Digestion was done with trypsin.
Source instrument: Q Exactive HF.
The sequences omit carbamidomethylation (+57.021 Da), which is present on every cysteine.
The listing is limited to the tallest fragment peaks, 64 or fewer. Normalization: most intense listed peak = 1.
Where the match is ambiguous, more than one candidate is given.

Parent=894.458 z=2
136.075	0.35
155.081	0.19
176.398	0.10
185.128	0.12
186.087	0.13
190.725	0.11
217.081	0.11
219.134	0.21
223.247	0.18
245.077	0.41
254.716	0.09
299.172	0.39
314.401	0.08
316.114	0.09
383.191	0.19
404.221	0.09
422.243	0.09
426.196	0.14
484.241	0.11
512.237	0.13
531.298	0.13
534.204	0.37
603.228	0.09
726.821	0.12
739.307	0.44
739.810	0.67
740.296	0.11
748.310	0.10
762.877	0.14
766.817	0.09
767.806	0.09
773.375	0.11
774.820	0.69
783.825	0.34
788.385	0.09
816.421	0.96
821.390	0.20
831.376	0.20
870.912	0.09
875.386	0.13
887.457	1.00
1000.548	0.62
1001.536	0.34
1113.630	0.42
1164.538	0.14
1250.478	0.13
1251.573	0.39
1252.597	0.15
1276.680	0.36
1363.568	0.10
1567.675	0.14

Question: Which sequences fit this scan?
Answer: GPLDEYLIAGIDEINR (0.99)

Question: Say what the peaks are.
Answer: y4 at 531.298; y7 at 816.421; y8 at 887.457; y9 at 1000.548; y10 at 1113.630; y11 at 1276.680; b2 at 155.081; b4 at 383.191; b5 at 512.237; b7 at 788.385; a5 at 484.241; immonium Y at 136.075

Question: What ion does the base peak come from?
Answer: Peak at m/z 887.457, assigned y8: the last 8 residues (AGIDEINR), charge 1+.

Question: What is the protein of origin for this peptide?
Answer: C-phycocyanin alpha subunit (cpcA, Q54715), residues 105 to 120.